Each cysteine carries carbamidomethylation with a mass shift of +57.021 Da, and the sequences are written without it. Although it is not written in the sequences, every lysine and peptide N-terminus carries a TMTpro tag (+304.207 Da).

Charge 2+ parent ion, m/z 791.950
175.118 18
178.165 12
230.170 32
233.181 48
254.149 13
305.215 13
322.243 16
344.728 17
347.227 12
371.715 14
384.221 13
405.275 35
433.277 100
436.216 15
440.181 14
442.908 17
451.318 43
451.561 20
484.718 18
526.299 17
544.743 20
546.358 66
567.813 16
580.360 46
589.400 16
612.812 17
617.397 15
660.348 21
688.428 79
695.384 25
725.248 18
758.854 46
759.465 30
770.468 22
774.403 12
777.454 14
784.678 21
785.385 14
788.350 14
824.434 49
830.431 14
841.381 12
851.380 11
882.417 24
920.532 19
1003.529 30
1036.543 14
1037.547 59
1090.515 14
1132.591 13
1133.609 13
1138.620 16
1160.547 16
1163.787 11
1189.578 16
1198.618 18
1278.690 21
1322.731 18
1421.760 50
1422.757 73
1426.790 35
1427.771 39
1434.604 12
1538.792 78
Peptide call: QLAAAEDEK, probability 0.99
Theoretical neutral mass: 1581.8859 Da
Matched intensity: 38%
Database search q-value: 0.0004
Measured neutral mass: 1581.885 Da
Residues the ladder does not order: none
Peak labels: whole tag = 305.215 | a1 = 405.275 | b1 = 433.277 | y1 = 451.318 | b2 = 546.358 | y2 = 580.360 | a3 = 589.400 | b3 = 617.397 | b4 = 688.428 | y3 = 695.384 | b5 = 759.465 | y4 = 824.434 | b7 = 1003.529 | y7 = 1037.547 | b8 = 1132.591 | y8-NH3 = 1133.609

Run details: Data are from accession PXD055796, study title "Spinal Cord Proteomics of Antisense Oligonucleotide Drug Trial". Source organism: Homo sapiens. Experimental condition: run type: fraction series; material: spinal cord tissue; extract: high-pH reversed-phase peptide fraction; fraction: 57. Digestion of the proteins employed trypsin. Mass spectrometer: Orbitrap Astral. Fragmentation method: HCD.